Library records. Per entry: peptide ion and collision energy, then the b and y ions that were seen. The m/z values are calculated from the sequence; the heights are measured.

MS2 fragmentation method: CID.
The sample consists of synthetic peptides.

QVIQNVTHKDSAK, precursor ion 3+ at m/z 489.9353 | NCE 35
pk 305.182 17 y3
pk 469.277 17 b4
pk 500.265 50 y9^2+
pk 564.294 83 y10^2+
pk 620.836 100 y11^2+
pk 661.347 33 b12^2+

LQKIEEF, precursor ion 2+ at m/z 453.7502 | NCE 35
pk 166.086 33 y1
pk 242.150 37 b2
pk 295.129 7 y2
pk 370.245 6 b3
pk 371.211 22 b6^2+
pk 397.208 7 y6^2+
pk 424.171 5 y3
pk 483.329 9 b4
pk 537.255 7 y4
pk 612.372 21 b5
pk 665.350 100 y5
pk 741.414 45 b6
pk 793.409 18 y6

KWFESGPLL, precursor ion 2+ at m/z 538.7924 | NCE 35
pk 245.186 3 y2
pk 315.182 12 b2
pk 339.666 2 b5^2+
pk 342.239 18 y3
pk 399.260 28 y4
pk 416.703 41 b7^2+
pk 462.250 29 b3
pk 473.245 64 b8^2+
pk 486.292 54 y5
pk 591.293 54 b4
pk 615.335 27 y6
pk 678.325 30 b5
pk 735.346 23 b6
pk 762.403 18 y7
pk 832.399 6 b7
pk 945.483 100 b8
pk 948.483 2 y8

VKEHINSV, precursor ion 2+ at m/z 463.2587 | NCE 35
pk 205.118 31 y2
pk 228.171 25 b2
pk 285.156 2 y5^2+
pk 304.182 7 b5^2+
pk 319.161 25 y3
pk 357.213 13 b3
pk 361.203 27 b6^2+
pk 404.719 100 b7^2+
pk 413.725 88 y7^2+
pk 432.245 48 y4
pk 494.272 52 b4
pk 569.304 20 y5
pk 607.356 60 b5
pk 698.347 48 y6
pk 721.399 37 b6
pk 808.431 6 b7
pk 826.442 14 y7

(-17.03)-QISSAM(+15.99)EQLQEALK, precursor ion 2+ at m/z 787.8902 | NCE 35
pk 260.197 8 y2
pk 312.155 3 b3
pk 331.234 17 y3
pk 399.187 3 b4
pk 415.243 1 y7^2+
pk 460.277 40 y4
pk 470.225 12 b5
pk 553.282 8 y9^2+
pk 588.335 63 y5
pk 617.260 24 b6
pk 632.316 44 y11^2+
pk 675.832 100 y12^2+
pk 701.419 44 y6
pk 732.374 3 y13^2+
pk 746.303 26 b7
pk 829.478 35 y7
pk 874.361 16 b8
pk 958.520 49 y8
pk 987.445 74 b9
pk 1105.556 33 y9
pk 1115.504 14 b10
pk 1176.593 7 y10
pk 1244.546 21 b11
pk 1315.583 27 b12
pk 1428.667 47 b13

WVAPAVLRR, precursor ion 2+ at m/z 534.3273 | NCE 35
pk 175.119 19 y1
pk 272.190 2 y4^2+
pk 286.155 32 b2
pk 307.708 2 y5^2+
pk 331.220 4 y2
pk 356.235 82 y6^2+
pk 357.192 15 b3
pk 391.753 100 y7^2+
pk 441.288 13 y8^2+
pk 444.304 9 y3
pk 447.271 1 b8^2+
pk 454.245 1 b4
pk 525.282 32 b5
pk 543.373 4 y4
pk 614.410 8 y5
pk 624.350 2 b6
pk 711.462 44 y6
pk 737.434 2 b7
pk 782.500 39 y7
pk 881.568 3 y8
pk 893.536 38 b8

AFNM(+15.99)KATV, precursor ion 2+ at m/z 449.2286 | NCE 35
pk 219.134 41 y2
pk 290.171 2 y3
pk 333.156 6 b3
pk 340.176 27 y6^2+
pk 390.689 46 b7^2+
pk 413.710 16 y7^2+
pk 418.266 10 y4
pk 480.191 6 b4
pk 565.301 10 y5
pk 608.286 6 b5
pk 679.344 100 y6
pk 780.371 40 b7

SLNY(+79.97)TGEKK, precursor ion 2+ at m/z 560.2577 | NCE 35
pk 201.123 13 b2
pk 231.140 1 y4^2+
pk 275.208 14 y2
pk 281.663 3 y5^2+
pk 315.166 7 b3
pk 403.178 3 y6^2+
pk 404.250 3 y3
pk 460.200 95 y7^2+
pk 461.272 19 y4
pk 487.205 5 b8^2+
pk 516.742 27 y8^2+
pk 659.244 2 b5
pk 716.265 3 b6
pk 805.349 29 y6
pk 845.308 14 b7
pk 919.392 100 y7
pk 973.403 11 b8